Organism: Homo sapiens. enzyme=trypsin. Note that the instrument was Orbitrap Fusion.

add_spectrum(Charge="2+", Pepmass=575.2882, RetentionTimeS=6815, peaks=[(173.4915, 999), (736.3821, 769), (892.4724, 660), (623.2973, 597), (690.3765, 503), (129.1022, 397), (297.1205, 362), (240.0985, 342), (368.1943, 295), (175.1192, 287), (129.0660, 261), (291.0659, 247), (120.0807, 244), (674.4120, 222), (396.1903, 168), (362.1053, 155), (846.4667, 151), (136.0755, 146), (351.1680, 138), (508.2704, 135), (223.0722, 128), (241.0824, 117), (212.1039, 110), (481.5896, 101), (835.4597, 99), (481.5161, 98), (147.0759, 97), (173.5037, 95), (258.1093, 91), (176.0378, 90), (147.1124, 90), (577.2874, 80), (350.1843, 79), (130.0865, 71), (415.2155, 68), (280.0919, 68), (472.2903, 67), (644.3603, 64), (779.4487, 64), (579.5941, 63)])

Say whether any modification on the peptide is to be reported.
Yes: formylation on S6.

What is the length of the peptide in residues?
Residue count: 9.

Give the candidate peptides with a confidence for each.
{"EQGVLS[Formyl]FWR": 0.90}

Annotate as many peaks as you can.
120.0807 (Imm-F), 175.1192 (y1), 240.0985 (b2-H2O), 241.0824 (b2-NH3), 258.1093 (b2), 297.1205 (b3-H2O), 396.1903 (b4-H2O), 508.2704 (y3), 623.2973 (y4), 736.3821 (y5), 892.4724 (y7)

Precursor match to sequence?
The calculated m/z equals 575.2880; accordingly, the error equals +0.3 ppm.

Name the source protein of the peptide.
ADP/ATP translocase 2 (SLC25A5, P05141), residues 64 to 72 (not unique: other genes encoding it, 1).